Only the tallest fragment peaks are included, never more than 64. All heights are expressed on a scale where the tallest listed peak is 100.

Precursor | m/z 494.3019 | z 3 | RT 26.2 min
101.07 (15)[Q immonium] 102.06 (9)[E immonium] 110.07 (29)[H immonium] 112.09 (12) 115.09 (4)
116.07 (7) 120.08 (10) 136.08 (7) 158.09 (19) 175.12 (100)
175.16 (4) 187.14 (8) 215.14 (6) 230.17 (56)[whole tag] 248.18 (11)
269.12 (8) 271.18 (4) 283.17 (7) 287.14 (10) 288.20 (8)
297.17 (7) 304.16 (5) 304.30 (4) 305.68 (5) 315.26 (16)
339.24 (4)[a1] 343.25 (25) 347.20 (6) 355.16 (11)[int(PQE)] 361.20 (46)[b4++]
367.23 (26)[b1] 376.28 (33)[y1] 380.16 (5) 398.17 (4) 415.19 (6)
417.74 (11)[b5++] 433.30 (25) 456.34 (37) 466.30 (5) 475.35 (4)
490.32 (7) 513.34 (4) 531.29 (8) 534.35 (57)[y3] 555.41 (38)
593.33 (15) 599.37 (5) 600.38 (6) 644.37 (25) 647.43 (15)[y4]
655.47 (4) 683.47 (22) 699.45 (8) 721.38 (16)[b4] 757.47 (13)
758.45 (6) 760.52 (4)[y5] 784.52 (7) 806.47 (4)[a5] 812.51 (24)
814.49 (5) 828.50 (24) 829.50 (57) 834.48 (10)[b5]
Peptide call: (tmt)-HPQELLASK(tmt)
Est. probability: 0.90
Mods: a TMT 6/10/11-plex tag on the N-terminus and a TMT 6/10/11-plex tag on K9
Elemental formula: C61[13C]8H115N15[15N]2O18
Bonds covered: 5 of 8
Protein: Carboxylic ester hydrolase (Ces2j, D3ZP14)
Residues: 319-327
Order taken from the database: P2-E4, A7-S8

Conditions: Sample organism: Rattus norvegicus. Experimental condition: material: adenohypophysis; multiplexed conditions: negative control and GnRH (gonadorelin) treated. Protease for the digest: trypsin. The instrument in this experiment was Q Exactive HF; ions were fragmented by HCD.